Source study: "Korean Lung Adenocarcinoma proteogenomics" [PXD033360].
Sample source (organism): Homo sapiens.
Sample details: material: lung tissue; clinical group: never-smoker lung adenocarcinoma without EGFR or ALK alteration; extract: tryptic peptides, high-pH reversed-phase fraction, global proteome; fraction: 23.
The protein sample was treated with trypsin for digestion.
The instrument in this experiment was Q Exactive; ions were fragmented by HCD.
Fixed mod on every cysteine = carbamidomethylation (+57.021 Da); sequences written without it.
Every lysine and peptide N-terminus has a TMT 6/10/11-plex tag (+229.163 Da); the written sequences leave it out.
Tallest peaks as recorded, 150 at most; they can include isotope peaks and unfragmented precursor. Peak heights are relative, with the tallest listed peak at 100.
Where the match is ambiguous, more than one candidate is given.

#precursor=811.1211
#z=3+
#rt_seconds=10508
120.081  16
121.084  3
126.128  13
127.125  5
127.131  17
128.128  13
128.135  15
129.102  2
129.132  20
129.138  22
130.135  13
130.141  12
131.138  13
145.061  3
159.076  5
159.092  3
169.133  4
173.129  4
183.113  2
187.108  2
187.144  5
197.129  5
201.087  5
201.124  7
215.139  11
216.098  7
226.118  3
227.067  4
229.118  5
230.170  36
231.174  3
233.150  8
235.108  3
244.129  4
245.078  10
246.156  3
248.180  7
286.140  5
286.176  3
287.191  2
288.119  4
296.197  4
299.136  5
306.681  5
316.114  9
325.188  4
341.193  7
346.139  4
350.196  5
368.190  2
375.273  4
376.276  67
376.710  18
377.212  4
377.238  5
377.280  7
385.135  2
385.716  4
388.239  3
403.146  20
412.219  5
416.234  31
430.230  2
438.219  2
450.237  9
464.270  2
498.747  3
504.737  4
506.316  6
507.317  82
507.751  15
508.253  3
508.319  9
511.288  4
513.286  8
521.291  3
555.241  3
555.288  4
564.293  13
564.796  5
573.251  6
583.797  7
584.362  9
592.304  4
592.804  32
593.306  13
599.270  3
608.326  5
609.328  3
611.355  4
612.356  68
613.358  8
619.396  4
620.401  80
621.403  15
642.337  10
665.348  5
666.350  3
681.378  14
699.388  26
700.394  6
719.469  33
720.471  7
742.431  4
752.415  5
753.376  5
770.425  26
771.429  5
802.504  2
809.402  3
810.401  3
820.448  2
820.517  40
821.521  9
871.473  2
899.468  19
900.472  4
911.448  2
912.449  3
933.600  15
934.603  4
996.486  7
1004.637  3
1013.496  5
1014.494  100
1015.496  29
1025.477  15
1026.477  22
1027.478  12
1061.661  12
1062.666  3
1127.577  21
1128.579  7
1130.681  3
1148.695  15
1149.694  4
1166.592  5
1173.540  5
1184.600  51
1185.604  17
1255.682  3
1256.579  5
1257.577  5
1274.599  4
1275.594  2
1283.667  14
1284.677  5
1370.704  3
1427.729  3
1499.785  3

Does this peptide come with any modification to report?
No modifications to list.

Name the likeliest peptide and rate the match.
{"GEPVSAEDLGVSGALTVLMK": "very strong"}

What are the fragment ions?
tag reporter: 126.128
tag reporter: 127.125
tag reporter: 127.131
tag reporter: 128.128
tag reporter: 128.135
tag reporter: 129.132
tag reporter: 129.138
tag reporter: 130.135
tag reporter: 130.141
tag reporter: 131.138
SG internal: 145.061
SA internal: 159.076
PV-CO internal: 169.133
TV-CO internal: 173.129
TV-H2O internal: 183.113
VS internal: 187.108
LT-CO internal: 187.144
PV internal: 197.129
AE internal: 201.087
TV internal: 201.124
LT internal: 215.139
SGA internal: 216.098
GVS-H2O internal: 226.118
ED-H2O internal: 227.067
DL internal: 229.118
cleaved tag: 230.170
cleaved tag iso1: 231.174
GVS internal: 244.129
ED internal: 245.078
DLG internal: 286.140
ALT internal: 286.176
b1: 287.191
SAE internal: 288.119
AED internal: 316.114
y1: 376.276
a2: 388.239
SAED internal: 403.146
b2: 416.234
y2: 507.317
y2 iso1: 508.319
b3: 513.286
a4: 584.362
PVSAED internal: 599.270
b4: 612.356
b4 iso1: 613.358
y3: 620.401
y3 iso1: 621.403
b5-H2O: 681.378
b5: 699.388
b5 iso1: 700.394
y4: 719.469
y4 iso1: 720.471
a6: 742.431
b6-H2O: 752.415
b6: 770.425
b6 iso1: 771.429
y5-H2O: 802.504
y5: 820.517
y5 iso1: 821.521
a7: 871.473
b7: 899.468
b7 iso1: 900.472
y6: 933.600
y6 iso1: 934.603
b8-H2O: 996.486
y7: 1004.637
b8: 1014.494
b8 iso1: 1015.496
y8: 1061.661
y8 iso1: 1062.666
b9: 1127.577
b9 iso1: 1128.579
y9-H2O: 1130.681
y9: 1148.695
y9 iso1: 1149.694
b10-H2O: 1166.592
b10: 1184.600
b10 iso1: 1185.604
b11: 1283.667
b11 iso1: 1284.677
b12: 1370.704
b13: 1427.729